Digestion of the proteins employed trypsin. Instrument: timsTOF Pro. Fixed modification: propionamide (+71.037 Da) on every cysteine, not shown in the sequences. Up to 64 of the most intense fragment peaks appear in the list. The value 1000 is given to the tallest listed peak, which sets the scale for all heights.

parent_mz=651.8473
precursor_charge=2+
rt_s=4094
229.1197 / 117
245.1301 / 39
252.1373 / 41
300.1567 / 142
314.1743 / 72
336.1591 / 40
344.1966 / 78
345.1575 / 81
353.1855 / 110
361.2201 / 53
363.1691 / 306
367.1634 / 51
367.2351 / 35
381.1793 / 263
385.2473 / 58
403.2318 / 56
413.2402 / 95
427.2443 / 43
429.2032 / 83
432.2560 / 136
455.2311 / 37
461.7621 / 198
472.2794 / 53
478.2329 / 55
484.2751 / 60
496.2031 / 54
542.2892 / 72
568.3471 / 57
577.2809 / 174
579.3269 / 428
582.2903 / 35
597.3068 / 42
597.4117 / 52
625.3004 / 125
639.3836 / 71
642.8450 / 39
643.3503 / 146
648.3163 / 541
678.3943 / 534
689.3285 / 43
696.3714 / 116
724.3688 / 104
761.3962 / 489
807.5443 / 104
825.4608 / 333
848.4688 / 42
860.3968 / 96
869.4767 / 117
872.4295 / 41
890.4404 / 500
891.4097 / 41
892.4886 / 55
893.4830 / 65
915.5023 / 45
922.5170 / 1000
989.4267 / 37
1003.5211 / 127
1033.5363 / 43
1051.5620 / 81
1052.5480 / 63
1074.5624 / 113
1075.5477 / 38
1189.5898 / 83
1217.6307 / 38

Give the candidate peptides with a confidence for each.
LDALEIACEVR (very strong)

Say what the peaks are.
[(229.1197, "b2+"), (300.1567, "b3+"), (314.1743, "internal ALE"), (385.2473, "a4+"), (403.2318, "y3+"), (413.2402, "b4+"), (542.2892, "b5+"), (577.2809, "y4+"), (642.8450, "parent-H2O++"), (648.3163, "y5+"), (761.3962, "y6+"), (872.4295, "y7-H2O+"), (890.4404, "y7+"), (1003.5211, "y8+"), (1074.5624, "y9+"), (1189.5898, "y10+")]

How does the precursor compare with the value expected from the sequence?
Calculated m/z 651.8397 implies an error of +11.6 ppm.

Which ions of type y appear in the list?
y3, y4, y5, y6, y7, y8, y9 and y10.